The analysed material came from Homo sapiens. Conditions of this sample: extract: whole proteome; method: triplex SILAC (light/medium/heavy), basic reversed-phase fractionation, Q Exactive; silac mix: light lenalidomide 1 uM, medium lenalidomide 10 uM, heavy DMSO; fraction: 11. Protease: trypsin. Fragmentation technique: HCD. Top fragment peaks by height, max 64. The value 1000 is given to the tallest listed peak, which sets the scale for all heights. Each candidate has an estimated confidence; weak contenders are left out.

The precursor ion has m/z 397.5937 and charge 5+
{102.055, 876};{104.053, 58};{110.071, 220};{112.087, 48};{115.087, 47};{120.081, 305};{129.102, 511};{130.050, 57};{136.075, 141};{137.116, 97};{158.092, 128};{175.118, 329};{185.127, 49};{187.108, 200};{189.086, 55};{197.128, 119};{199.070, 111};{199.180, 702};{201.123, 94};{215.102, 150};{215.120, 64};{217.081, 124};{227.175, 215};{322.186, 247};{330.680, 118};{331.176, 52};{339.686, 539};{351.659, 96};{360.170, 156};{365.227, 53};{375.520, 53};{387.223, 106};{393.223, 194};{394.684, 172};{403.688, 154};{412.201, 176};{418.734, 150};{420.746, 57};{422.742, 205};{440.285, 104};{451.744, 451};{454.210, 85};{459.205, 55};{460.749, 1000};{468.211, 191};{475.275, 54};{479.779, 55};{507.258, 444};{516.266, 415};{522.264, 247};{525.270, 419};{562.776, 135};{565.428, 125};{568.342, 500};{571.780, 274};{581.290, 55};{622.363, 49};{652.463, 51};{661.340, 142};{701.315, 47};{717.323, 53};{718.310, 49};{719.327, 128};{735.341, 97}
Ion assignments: {"y1 +R": 175.118, "y2 +F": 322.186, "y3 +A": 393.223, "y4 +E": 522.264, "y5^2 +R": 339.686, "y7^2 +EI": 460.749, "y8^2 +E": 525.270, "b6^2": 360.170, "b7^2 +S": 403.688, "b8^2 +E": 468.211, "y1-NH3": 158.092, "y5-NH3": 661.340, "y5-H2O^2": 330.680, "y5-NH3^2": 331.176, "y6-H2O^2": 387.223, "y7-H2O^2": 451.744, "y8-H2O^2": 516.266, "b6-NH3^2": 351.659, "b7-H2O^2": 394.684, "b8-H2O^2": 459.205, "DT-CO internal": 189.086, "DT-H2O internal": 199.070, "DT internal": 217.081, "immonium E": 102.055, "immonium M": 104.053, "immonium R-NH3": 112.087, "immonium F": 120.081}
Possible sequences:
1. KMKDTDSEEEIREAFR (near certain)
PTMs: none | Theoretical neutral mass: 1982.9368 Da | Error: -2.3 ppm | Intensity explained: 55% | Measured neutral mass: 1982.932 Da | Order taken from the database: K1-D6, E10-I11